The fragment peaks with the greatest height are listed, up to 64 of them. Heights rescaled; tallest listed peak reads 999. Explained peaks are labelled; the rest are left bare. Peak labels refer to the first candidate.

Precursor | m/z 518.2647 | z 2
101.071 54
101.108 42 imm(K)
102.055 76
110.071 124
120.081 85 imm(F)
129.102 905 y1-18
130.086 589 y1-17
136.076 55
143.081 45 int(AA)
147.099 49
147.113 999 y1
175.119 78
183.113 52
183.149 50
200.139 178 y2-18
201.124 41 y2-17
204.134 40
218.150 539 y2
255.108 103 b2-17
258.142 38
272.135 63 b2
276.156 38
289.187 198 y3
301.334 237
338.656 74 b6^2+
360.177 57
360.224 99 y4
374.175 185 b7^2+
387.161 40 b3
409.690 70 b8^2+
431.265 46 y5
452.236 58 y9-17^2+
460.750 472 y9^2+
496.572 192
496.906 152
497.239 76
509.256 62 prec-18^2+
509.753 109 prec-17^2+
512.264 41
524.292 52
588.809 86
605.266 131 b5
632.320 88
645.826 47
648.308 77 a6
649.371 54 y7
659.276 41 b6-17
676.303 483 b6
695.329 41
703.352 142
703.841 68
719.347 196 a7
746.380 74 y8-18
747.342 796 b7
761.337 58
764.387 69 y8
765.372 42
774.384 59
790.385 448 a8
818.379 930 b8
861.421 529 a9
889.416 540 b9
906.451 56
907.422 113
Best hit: DRDFAAAAAK
Assignment confidence: very strong, 99%
Other candidates: nothing close
Formula: C44H70N14O15 | Monoisotopic mass: 1034.5145 Da | Error: +0.3 ppm | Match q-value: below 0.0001 | Neutral mass: 1034.515 Da | Residues whose order the peaks leave open: F4-A5

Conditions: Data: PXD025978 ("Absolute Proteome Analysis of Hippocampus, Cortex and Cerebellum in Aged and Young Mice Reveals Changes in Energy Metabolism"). The sample was prepared from Mus musculus. The peptides come from proteins digested with trypsin. The mass spectrometer used was Q Exactive HF, with HCD as the fragmentation method.